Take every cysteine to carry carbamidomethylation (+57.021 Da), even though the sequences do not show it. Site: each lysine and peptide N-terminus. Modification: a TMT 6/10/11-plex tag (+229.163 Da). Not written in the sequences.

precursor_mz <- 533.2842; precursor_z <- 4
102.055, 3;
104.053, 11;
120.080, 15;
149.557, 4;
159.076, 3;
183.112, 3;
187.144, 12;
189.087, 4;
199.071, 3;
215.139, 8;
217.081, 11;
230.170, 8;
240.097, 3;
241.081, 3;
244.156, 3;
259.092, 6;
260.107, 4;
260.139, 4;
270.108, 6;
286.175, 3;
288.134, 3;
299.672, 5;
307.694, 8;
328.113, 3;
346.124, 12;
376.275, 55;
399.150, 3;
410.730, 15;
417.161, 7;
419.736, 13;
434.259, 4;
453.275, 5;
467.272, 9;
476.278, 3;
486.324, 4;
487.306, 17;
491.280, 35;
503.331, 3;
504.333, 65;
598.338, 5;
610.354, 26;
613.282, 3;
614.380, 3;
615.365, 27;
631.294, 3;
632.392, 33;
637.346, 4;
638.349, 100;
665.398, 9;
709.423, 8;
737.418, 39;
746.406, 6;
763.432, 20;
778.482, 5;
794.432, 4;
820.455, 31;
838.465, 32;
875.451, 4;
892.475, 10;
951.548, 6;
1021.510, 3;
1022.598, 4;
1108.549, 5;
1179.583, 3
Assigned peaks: imm(E) at 102.055; imm(M) at 104.053; imm(F) at 120.080; int(AS) at 159.076; int(TL-CO) at 187.144; int(SE-CO) at 189.087; int(SE-H2O) at 199.071; int(TL) at 215.139; int(SE) at 217.081; whole tag at 230.170; int(EE-H2O) at 241.081; y2-NH3++ at 244.156; int(EE) at 259.092; int(MQ) at 260.107; int(TLA) at 286.175; int(SEE-H2O) at 328.113; int(SEE) at 346.124; y1 at 376.275; int(ASEE) at 417.161; b2 at 434.259; y2-H2O at 486.324; y2-NH3 at 487.306; b3 at 491.280; y2 at 504.333; a4 at 610.354; y3-H2O at 614.380; y3-NH3 at 615.365; y3 at 632.392; b4 at 638.349; a5 at 709.423; b5 at 737.418; y4-NH3 at 746.406; y4 at 763.432; b6-H2O at 820.455; b6 at 838.465; y5-NH3 at 875.451; y5 at 892.475; b7 at 951.548; y6 at 1021.510; y7 at 1108.549; y8 at 1179.583
Best match: GFGFVTLASEEMQQK, probability 0.90
Mods: only the fixed ones
Elemental formula: C90[13C]8H154N20[15N]2O28S
Error: -7.3 ppm
Intensity explained: 84%
Backbone bonds with an ion: 13 of 14
Source protein: RRM domain-containing protein (CTHT_0034440, G0S6C7)
Taxon: Chaetomium thermophilum
Precursor neutral mass: 2129.108 Da
Order taken from the database: G1-F2

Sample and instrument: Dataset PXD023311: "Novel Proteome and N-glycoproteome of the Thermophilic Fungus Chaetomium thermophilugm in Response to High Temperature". The biological source of the sample is Thermochaetoides thermophila. Experimental condition: strain: CGMCC 3.17990; material: mycelium; medium: CCM medium; time: 3 days growth; temperature: 30, 50 and 55 °C mixed in one TMT set; fraction: 8. The enzyme used for digestion was trypsin. The measurements used Q Exactive Plus as the mass spectrometer and HCD for fragmentation.